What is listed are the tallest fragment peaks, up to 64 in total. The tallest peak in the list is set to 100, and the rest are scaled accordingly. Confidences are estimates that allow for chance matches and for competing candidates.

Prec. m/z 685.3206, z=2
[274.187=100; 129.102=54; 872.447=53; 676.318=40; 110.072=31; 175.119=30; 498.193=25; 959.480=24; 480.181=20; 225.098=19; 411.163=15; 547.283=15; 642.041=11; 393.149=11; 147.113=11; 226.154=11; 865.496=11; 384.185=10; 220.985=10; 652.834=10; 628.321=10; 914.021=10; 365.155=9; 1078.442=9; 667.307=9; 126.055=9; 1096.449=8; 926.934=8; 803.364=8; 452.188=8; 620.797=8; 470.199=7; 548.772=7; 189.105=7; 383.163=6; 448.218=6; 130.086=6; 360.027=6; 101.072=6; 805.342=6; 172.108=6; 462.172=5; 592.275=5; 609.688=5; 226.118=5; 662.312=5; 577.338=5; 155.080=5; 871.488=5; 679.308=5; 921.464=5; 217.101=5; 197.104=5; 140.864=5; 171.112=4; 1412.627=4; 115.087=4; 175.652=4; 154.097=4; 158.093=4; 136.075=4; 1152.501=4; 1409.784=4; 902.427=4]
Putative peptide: EGSHSPLDSADVR
Reliability: 99%
Molecular formula: C55H88N18O23 | Precursor error: -0.2 ppm | Explained intensity: 57% | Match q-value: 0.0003 | Source protein: G-protein-signaling modulator 1 (GPSM1, Q86YR5) | Protein positions: 467-479 | Organism: Homo sapiens | Stretches of unproven order: G2-S3, P6-L7, S9-D11
Peak labels:
[274.187=100 (y2); 129.102=54 (unknown); 872.447=53 (y8); 676.318=40 (precursor-18(2+)); 110.072=31 (immonium H); 175.119=30 (y1); 498.193=25 (b5); 959.480=24 (y9); 480.181=20 (b5-18); 225.098=19 (internal SH); 411.163=15 (b4); 547.283=15 (y5); 642.041=11 (unknown); 393.149=11 (b4-18); 147.113=11 (unknown); 226.154=11 (unknown); 865.496=11 (unknown); 384.185=10 (unknown); 220.985=10 (unknown); 652.834=10 (unknown); 628.321=10 (unknown); 914.021=10 (unknown); 365.155=9 (unknown); 1078.442=9 (b11-18); 667.307=9 (unknown); 126.055=9 (unknown); 1096.449=8 (b11); 926.934=8 (unknown); 803.364=8 (unknown); 452.188=8 (unknown); 620.797=8 (y12(2+)); 470.199=7 (a5); 548.772=7 (y10(2+)); 189.105=7 (unknown); 383.163=6 (unknown); 448.218=6 (unknown); 130.086=6 (unknown); 360.027=6 (unknown); 101.072=6 (unknown); 805.342=6 (b8-18); 172.108=6 (unknown); 462.172=5 (unknown); 592.275=5 (unknown); 609.688=5 (unknown); 226.118=5 (unknown); 662.312=5 (y6); 577.338=5 (unknown); 155.080=5 (unknown); 871.488=5 (unknown); 679.308=5 (unknown); 921.464=5 (unknown); 217.101=5 (unknown); 197.104=5 (internal SH-28); 140.864=5 (unknown); 171.112=4 (unknown); 1412.627=4 (unknown); 115.087=4 (unknown); 175.652=4 (unknown); 154.097=4 (unknown); 158.093=4 (y1-17); 136.075=4 (unknown); 1152.501=4 (unknown); 1409.784=4 (unknown); 902.427=4 (unknown)]

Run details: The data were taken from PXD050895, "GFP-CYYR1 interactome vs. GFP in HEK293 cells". Species sampled: Homo sapiens. Experimental condition: strain: HEK293; material: cell lysate; extract: GFP-Trap affinity pull-down. Peptides were generated by digestion with trypsin. For these measurements the instrument was Q Exactive HF-X and fragmentation was done by HCD.